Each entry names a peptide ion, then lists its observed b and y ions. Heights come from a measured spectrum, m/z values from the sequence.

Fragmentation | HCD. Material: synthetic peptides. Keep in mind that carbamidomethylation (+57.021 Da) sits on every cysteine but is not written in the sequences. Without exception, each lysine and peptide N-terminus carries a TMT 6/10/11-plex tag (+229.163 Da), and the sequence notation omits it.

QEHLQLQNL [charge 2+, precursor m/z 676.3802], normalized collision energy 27
132.102 20 y1
246.145 110 y2
358.229 20 b1
369.211 50 b4++
374.203 140 y3
433.240 619 b5++
487.287 120 y4
489.782 539 b6++
553.811 999 b7++
610.833 709 b8++
615.346 50 y5
624.330 190 b3
728.430 20 y6
737.414 220 b4
865.473 270 b5
978.557 190 b6
1106.616 50 b7

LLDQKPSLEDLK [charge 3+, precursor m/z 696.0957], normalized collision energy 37
343.254 411 b1
376.276 529 y1
456.338 176 b2
489.360 764 y2
515.803 118 y7++
528.845 529 b5++
571.365 999 b3
604.387 235 y3
620.887 118 b7++
677.429 118 b8++
694.432 118 y8++
699.424 176 b4
733.429 235 y4
741.950 118 b9++
758.461 764 y9++
799.464 646 b10++
815.974 176 y10++
846.513 118 y5
856.006 59 b11++
872.516 353 y11++
933.545 118 y6
1030.598 823 y7
1056.682 59 b5

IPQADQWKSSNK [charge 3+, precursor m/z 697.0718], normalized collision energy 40
343.254 999 b1
376.276 210 y1
440.307 30 b2
490.319 110 y2
511.324 60 y5++
568.366 70 b3
577.351 170 y3
604.364 80 y6++
639.403 30 b4
664.383 440 y4
668.393 230 y7++
725.906 60 y8++
754.430 140 b5
761.425 100 y9++
825.454 50 y10++
857.470 10 b11++
873.981 400 y11++
882.488 50 b6
1021.641 80 y5
1068.568 20 b7
1207.720 40 y6
1335.779 20 y7
1450.805 20 y8

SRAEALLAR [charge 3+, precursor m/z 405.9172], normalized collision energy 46
175.119 999 y1
237.155 200 b2++
246.156 260 y2
272.674 30 b3++
317.202 160 b1
337.195 759 b4++
359.240 260 y3
372.224 60 y7++
372.714 250 b5++
429.256 70 b6++
472.324 170 y4
543.361 210 y5
672.404 160 y6
673.383 210 b4
743.441 120 y7
744.420 130 b5
857.504 30 b6

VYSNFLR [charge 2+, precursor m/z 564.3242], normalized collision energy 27
175.119 999 y1
288.203 40 y2
329.239 410 b1
435.271 30 y3
492.302 90 b2
549.314 70 y4
579.334 60 b3
636.346 60 y5
693.377 230 b4
799.410 220 y6
840.445 310 b5
953.529 240 b6

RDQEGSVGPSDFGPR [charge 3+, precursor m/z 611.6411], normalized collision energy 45
175.119 160 y1
193.639 80 b1++
251.153 250 b2++
272.172 80 y2
315.182 50 b3++
329.193 140 y3
379.703 110 b4++
386.271 60 b1
388.190 20 y7++
408.214 160 b5++
451.730 200 b6++
476.262 999 y4
501.298 210 b2
529.775 150 b8++
578.301 20 b9++
591.289 100 y5
621.817 20 b10++
629.357 20 b3
678.321 210 y6
679.331 180 b11++
724.326 10 y14++
758.399 50 b4
775.373 110 y7
781.376 20 b13++
832.395 250 y8
902.453 100 b6
931.463 40 y9
1001.521 30 b7
1018.495 10 y10
1058.543 40 b8
1075.517 40 y11
1357.655 20 b11

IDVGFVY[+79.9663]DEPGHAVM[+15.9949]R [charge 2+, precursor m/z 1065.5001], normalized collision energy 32
175.119 210 y1
322.154 50 y2
343.254 340 b1
421.223 40 y3
458.281 999 b2
492.260 40 y4
557.350 370 b3
614.371 220 b4
629.319 30 y5
761.440 250 b5
783.393 270 y7
819.874 70 b12++
855.392 110 b13++
860.508 180 b6
904.927 70 b14++
912.436 280 y8
1027.463 30 y9
1103.538 40 b7
1218.565 470 b8
1270.492 30 y10
1347.607 190 b9
1501.681 40 b11
1573.651 80 y13
1638.740 40 b12
1672.719 60 y14
1787.746 30 y15

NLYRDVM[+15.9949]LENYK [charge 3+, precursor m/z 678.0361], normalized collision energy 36
344.213 276 b1
376.276 964 y1
388.734 138 b4++
446.248 999 b5++
457.297 310 b2
495.782 172 b6++
539.339 551 y2
569.300 103 b7++
620.361 344 b3
653.382 896 y3
690.363 103 b9++
747.385 103 b10++
782.425 758 y4
891.489 138 b5
895.509 379 y5
990.557 69 b6
1656.825 103 b11

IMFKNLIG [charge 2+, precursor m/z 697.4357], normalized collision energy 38
189.123 20 y2
343.254 480 b1
474.295 280 b2
489.814 180 b4++
546.836 999 b5++
603.378 929 b6++
621.363 140 b3
659.920 470 b7++
773.508 140 y5
920.577 170 y6
1051.617 400 y7

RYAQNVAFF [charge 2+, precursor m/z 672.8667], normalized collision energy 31
166.086 60 y1
313.155 150 y2
374.719 20 b4++
386.271 20 b1
431.740 330 b5++
481.274 490 b6++
516.793 999 b7++
590.327 360 b8++
620.372 20 b3
748.430 30 b4
862.473 130 b5
961.542 100 b6
1032.579 270 b7
1179.647 30 b8